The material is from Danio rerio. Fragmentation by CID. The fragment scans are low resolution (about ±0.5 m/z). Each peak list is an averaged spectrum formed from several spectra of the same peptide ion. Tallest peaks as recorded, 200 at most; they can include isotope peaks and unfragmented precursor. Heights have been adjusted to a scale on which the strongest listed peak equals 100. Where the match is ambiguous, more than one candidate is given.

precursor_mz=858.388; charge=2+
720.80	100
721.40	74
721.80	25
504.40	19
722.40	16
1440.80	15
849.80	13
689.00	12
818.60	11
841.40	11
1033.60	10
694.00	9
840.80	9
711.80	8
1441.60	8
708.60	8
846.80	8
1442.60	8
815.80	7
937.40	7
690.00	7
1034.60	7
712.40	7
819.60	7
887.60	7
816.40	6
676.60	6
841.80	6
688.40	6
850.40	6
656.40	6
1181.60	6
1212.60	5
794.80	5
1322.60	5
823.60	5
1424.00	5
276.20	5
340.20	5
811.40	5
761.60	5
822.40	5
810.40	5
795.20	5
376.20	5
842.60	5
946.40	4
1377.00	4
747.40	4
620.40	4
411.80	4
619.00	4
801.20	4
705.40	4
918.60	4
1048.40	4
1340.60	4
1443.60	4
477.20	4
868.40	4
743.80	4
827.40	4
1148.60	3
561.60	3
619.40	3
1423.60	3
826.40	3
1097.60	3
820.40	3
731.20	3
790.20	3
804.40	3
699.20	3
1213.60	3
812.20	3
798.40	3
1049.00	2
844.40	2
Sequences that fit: {"FQPYM(ox)SQAQDGATQK": "very strong, 99%"}
Modified residues: oxidation on M5
Peak annotations:
b2: 276.20
y3: 376.20
y5: 504.40
y6: 619.40
y13(2+): 720.80
y7: 747.40
y8: 818.60
y8 M+1: 819.60
p-H2O(2+): 849.80
y10: 1033.60
y10 M+1: 1034.60
b9: 1097.60
b10: 1212.60
b10 M+1: 1213.60
b12-H2O: 1322.60
b12: 1340.60
y13: 1440.80